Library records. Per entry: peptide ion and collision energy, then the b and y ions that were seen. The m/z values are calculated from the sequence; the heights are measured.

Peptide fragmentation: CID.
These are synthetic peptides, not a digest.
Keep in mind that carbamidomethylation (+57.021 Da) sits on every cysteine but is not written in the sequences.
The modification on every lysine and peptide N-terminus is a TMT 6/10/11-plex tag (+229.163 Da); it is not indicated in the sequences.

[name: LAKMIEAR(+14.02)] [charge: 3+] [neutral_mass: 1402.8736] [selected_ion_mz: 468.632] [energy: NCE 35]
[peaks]
m/z 189.135: 90 y1; m/z 260.172: 460 y2; m/z 343.254: 30 b1; m/z 386.278: 40 b3++; m/z 414.291: 20 b2; m/z 451.799: 110 b4++; m/z 495.802: 20 y6++; m/z 502.298: 10 y4;
m/z 508.341: 150 b5++; m/z 531.321: 90 y7++; m/z 572.862: 999 b6++; m/z 608.380: 140 b7++; m/z 633.339: 10 y5; m/z 990.597: 10 y6

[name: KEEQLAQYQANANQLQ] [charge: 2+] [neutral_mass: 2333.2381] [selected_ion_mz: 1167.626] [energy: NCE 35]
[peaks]
m/z 502.262: 10 y4; m/z 587.428: 50 b1; m/z 687.342: 20 y6; m/z 716.471: 60 b2; m/z 724.911: 40 b8++; m/z 758.379: 20 y7; m/z 788.940: 150 b9++; m/z 824.459: 70 b10++;
m/z 845.513: 80 b3; m/z 881.480: 150 b11++; m/z 886.438: 40 y8; m/z 916.999: 290 b12++; m/z 973.572: 310 b4; m/z 1038.050: 999 b14++; m/z 1049.501: 40 y9; m/z 1086.656: 330 b5;
m/z 1094.592: 440 b15++; m/z 1157.693: 70 b6; m/z 1248.597: 20 y11; m/z 1285.752: 270 b7; m/z 1448.815: 230 b8; m/z 1576.874: 220 b9; m/z 1647.911: 180 b10; m/z 1761.954: 70 b11;
m/z 1832.991: 60 b12; m/z 1947.034: 30 b13

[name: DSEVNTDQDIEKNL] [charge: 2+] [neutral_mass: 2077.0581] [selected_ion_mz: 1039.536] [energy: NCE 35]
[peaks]
m/z 345.197: 140 b1; m/z 432.229: 80 b2; m/z 561.272: 400 b3; m/z 602.325: 30 y8++; m/z 603.403: 270 y3; m/z 660.340: 250 b4; m/z 732.445: 210 y4; m/z 774.383: 210 b5;
m/z 845.529: 719 y5; m/z 875.431: 100 b6; m/z 916.968: 450 b12++; m/z 960.556: 220 y6; m/z 973.989: 480 b13++; m/z 990.458: 999 b7; m/z 1088.615: 579 y7; m/z 1118.516: 100 b8;
m/z 1203.642: 160 y8; m/z 1233.543: 699 b9; m/z 1304.690: 180 y9; m/z 1346.627: 120 b10; m/z 1418.732: 280 y10; m/z 1475.670: 210 b11; m/z 1517.801: 150 y11; m/z 1646.844: 30 y12;
m/z 1733.875: 160 y13